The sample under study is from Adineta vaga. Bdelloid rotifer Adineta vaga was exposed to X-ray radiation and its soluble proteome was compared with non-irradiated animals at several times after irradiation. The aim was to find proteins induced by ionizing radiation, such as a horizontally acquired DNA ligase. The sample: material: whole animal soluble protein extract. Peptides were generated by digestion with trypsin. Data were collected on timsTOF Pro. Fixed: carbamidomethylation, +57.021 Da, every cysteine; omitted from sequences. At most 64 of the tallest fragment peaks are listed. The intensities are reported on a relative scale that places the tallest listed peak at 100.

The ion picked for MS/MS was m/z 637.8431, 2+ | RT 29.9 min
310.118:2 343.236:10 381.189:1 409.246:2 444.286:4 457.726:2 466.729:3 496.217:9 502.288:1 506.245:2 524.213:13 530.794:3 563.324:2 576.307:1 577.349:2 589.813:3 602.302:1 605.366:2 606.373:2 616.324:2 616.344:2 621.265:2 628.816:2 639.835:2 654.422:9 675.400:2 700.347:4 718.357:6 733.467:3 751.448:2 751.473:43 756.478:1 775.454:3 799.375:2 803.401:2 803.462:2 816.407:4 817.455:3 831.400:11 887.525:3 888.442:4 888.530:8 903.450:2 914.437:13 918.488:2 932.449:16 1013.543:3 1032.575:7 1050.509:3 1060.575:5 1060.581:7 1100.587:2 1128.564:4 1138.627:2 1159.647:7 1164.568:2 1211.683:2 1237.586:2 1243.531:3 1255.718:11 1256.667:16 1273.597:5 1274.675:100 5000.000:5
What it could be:
- DVGDHPPITPVK (99%)
Mods: none | Precursor mass error: +3.9 ppm | Bonds covered: 9 of 11 | Order taken from the database: P7-I8, P10-V11
Peak identities: y3 at 343.236, y4 at 444.286, y6 at 654.422, y7 at 751.473, y8 at 888.530, y9^2+ at 502.288, y10 at 1060.581, y10^2+ at 530.794, y11 at 1159.647, b5 at 524.213, b6 at 621.265, b8 at 831.400, b9 at 932.449, b9^2+ at 466.729, b11 at 1128.564, y7-H2O at 733.467, b9-H2O at 914.437, b9-H2O^2+ at 457.726, b10-H2O^2+ at 506.245, a5 at 496.217, a8 at 803.401, precursor at 1274.675, internal GDH at 310.118, internal PPIT at 409.246, internal PPITPV at 605.366